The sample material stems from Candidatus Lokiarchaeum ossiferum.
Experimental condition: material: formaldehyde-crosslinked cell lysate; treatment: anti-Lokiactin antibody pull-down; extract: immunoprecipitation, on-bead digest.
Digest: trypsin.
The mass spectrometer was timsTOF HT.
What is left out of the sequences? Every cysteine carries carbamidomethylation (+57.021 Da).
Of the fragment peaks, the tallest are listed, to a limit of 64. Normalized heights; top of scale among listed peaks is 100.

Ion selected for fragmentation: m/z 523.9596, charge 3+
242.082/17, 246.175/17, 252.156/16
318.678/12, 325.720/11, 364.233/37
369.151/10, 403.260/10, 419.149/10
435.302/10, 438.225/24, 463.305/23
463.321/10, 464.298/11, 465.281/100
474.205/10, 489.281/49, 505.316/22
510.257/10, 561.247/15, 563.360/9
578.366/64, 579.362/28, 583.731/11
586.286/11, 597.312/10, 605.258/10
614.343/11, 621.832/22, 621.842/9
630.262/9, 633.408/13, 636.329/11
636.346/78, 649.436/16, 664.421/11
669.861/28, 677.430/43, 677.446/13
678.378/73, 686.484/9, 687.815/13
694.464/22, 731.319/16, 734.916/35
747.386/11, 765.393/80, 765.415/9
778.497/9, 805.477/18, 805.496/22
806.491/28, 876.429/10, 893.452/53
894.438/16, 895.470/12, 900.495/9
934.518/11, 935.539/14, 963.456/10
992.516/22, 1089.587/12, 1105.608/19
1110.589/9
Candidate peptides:
1. TIIHLVQEFGWVK (very strong)
Modified residues: none | Molecular formula: C76H116N18O18 | Mass error: -9.2 ppm | Neutral mass: 1568.857 Da
Peak labels: 489.281 = y4+, 636.346 = y5+, 318.678 = y5++, 765.393 = y6+, 893.452 = y7+, 992.516 = y8+, 1105.608 = y9+, 621.832 = y10++, 678.378 = y11++, 734.916 = y12++, 465.281 = b4+, 578.366 = b5+, 677.430 = b6+, 805.496 = b7+, 747.386 = y6-H2O+, 876.429 = y7-NH3+, 438.225 = y7-H2O++, 669.861 = y11-NH3++, 649.436 = a6+, 364.233 = int. IIH, 463.305 = int. IHLV